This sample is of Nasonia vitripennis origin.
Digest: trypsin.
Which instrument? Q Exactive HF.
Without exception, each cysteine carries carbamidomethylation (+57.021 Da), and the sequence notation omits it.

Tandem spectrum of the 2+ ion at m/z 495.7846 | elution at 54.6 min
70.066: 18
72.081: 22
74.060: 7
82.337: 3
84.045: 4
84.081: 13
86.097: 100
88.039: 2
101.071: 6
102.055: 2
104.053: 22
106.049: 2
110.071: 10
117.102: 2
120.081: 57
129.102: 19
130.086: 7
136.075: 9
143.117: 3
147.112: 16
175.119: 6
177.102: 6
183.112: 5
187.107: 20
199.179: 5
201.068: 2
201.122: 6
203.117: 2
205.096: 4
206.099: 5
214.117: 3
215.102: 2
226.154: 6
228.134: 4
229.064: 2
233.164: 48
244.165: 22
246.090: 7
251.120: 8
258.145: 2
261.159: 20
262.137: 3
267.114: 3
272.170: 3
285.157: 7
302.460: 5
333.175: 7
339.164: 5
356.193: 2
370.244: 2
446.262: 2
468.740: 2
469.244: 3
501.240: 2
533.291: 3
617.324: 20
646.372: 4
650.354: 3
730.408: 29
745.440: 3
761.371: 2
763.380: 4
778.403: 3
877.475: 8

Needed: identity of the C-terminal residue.
K, lysine.

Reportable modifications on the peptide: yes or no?
No reportable modification.

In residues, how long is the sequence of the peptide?
It has 9 residues.

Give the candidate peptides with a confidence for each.
#1 IFIGNLADK (99%)

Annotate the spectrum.
86.10 → L/I immonium
120.08 → F immonium
233.16 → a2
730.41 → y7
261.16 → b2
617.32 → y6
129.10 → y1-H2O
147.11 → y1
84.08 → K-NH3 immonium
877.48 → y8
285.16 → int. IGN
130.09 → y1-NH3
333.18 → y3
228.13 → int. NL
262.14 → y2
356.19 → int. GNLA
446.26 → y4
88.04 → D immonium

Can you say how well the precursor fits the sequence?
Expected m/z 495.7846; deviation +0.1 ppm.

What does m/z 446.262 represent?
The signal at m/z 446.262 is annotated y4: the last 4 residues (LADK), charge 1+.

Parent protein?
adenosine kinase (A0A7M7T743), residues 12 to 20; it is shared, with other genes numbering 7.

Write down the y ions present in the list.
y1, y2, y3, y4, y6, y7 and y8.